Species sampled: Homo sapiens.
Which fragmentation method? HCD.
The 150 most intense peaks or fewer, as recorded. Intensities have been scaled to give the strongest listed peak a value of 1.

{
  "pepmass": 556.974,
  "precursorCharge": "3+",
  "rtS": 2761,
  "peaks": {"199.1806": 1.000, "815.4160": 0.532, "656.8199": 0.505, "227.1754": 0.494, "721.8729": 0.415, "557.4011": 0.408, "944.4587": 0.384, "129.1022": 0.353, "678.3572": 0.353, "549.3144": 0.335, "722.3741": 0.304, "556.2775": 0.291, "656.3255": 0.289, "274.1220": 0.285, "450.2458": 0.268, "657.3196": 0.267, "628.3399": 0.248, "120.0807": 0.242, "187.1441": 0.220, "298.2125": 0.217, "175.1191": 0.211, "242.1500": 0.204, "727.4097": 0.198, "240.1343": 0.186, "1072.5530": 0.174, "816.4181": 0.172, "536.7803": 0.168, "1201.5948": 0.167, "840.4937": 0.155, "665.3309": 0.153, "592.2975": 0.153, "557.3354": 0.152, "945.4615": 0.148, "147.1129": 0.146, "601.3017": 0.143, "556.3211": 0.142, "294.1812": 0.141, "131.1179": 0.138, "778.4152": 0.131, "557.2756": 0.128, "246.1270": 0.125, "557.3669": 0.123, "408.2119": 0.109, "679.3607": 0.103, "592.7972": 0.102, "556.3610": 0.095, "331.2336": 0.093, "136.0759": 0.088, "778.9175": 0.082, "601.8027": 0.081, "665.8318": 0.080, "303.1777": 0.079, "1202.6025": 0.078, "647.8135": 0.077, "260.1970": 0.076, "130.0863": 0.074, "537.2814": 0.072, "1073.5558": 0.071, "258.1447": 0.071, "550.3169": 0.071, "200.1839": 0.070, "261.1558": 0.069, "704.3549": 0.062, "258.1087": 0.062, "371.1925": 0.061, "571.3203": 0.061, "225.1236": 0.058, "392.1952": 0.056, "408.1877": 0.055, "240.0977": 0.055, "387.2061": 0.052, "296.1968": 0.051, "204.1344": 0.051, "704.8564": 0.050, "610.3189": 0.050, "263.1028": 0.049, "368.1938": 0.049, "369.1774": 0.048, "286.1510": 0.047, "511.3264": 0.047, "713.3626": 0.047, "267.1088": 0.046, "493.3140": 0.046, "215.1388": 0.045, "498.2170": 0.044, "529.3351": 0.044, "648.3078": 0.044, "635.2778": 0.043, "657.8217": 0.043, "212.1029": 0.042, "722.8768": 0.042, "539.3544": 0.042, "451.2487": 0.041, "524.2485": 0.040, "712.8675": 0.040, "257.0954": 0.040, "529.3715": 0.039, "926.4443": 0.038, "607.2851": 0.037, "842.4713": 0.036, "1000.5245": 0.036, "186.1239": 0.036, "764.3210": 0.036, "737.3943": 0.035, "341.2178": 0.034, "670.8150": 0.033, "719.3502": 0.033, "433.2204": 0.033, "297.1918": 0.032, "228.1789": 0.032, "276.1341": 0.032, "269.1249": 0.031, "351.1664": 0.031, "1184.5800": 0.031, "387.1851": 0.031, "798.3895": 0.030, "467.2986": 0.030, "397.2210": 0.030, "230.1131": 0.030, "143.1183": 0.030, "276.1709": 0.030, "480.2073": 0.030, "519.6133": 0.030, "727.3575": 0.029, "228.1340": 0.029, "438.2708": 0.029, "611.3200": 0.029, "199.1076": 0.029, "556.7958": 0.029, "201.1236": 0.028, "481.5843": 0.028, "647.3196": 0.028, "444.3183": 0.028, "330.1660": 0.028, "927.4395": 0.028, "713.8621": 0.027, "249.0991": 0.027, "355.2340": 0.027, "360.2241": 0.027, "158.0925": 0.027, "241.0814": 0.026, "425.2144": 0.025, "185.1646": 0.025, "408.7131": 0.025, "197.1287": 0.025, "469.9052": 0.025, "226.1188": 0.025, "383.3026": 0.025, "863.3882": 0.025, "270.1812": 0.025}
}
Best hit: LLLQEKEHEVFQR, probability 99%
Mods: none | Bond coverage: 12 of 12 | Precursor neutral mass: 1667.900 Da
Annotated peaks: 120.0807 -> imm F, 158.0925 -> y1-NH3, 175.1191 -> y1, 199.1806 -> a2, 200.1839 -> a2 iso1, 227.1754 -> b2, 228.1789 -> b2 iso1, 230.1131 -> int QE-CO, 240.0977 -> int QE-H2O, 240.1343 -> int EK-H2O, 242.1500 -> int LQ, 249.0991 -> int EH-H2O, 258.1087 -> int QE, 258.1447 -> int EK, 267.1088 -> int EH, 276.1341 -> int FQ, 286.1510 -> y2-NH3, 303.1777 -> y2, 355.2340 -> int LLQ, 369.1774 -> int EKE-H2O, 371.1925 -> int LQE, 387.1851 -> int EKE, 408.2119 -> y6²⁺, 408.7131 -> y6²⁺ iso1, 433.2204 -> y3-NH3, 450.2458 -> y3, 451.2487 -> y3 iso1, 481.5843 -> y11³⁺, 524.2485 -> int EKEH, 536.7803 -> y8²⁺, 537.2814 -> y8²⁺ iso1, 549.3144 -> y4, 550.3169 -> y4 iso1, 592.2975 -> y9-H2O²⁺, 592.7972 -> y9-H2O²⁺ iso1, 601.3017 -> y9²⁺, 601.8027 -> y9²⁺ iso1, 656.3255 -> y10-H2O²⁺, 656.8199 -> y10-NH3²⁺, 657.3196 -> y10-NH3²⁺ iso1, 657.8217 -> y10-NH3²⁺ iso2, 665.3309 -> y10²⁺, 665.8318 -> y10²⁺ iso1, 678.3572 -> y5, 679.3607 -> y5 iso1, 712.8675 -> y11-H2O²⁺, 713.3626 -> y11-NH3²⁺, 713.8621 -> y11-NH3²⁺ iso1, 721.8729 -> y11²⁺, 722.3741 -> y11²⁺ iso1, 722.8768 -> y11²⁺ iso2, 778.4152 -> y12²⁺, 778.9175 -> y12²⁺ iso1, 798.3895 -> y6-NH3, 815.4160 -> y6, 816.4181 -> y6 iso1, 926.4443 -> y7-H2O, 927.4395 -> y7-H2O iso1, 944.4587 -> y7, 945.4615 -> y7 iso1, 1072.5530 -> y8, 1073.5558 -> y8 iso1, 1184.5800 -> y9-NH3, 1201.5948 -> y9, 1202.6025 -> y9 iso1